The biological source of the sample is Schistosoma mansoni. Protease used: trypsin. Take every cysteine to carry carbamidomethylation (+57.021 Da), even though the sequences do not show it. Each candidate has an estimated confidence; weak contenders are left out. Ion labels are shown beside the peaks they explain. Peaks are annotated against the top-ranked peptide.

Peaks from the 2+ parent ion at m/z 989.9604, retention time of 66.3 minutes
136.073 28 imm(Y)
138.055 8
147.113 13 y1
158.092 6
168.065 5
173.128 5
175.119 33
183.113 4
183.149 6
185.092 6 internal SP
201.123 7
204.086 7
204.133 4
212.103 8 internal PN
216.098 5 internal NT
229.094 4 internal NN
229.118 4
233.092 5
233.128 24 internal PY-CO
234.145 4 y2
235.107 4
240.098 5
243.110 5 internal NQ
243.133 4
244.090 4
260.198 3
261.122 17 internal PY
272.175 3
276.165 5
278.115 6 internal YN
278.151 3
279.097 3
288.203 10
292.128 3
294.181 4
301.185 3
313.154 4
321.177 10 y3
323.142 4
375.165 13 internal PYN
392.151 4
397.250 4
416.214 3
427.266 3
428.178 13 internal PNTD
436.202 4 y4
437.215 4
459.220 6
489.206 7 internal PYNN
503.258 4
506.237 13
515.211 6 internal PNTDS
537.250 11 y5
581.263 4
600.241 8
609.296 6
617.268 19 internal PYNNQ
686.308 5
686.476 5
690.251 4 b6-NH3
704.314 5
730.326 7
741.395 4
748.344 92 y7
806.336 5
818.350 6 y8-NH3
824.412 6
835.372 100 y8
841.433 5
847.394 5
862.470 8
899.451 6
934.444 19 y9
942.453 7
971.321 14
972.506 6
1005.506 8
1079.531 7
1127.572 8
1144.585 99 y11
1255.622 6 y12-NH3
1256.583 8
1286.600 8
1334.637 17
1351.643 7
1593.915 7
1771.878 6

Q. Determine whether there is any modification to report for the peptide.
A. No, nothing to report.

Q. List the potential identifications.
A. MSPYNNQPIVSPNTDSSK
Chance of being right: 0.99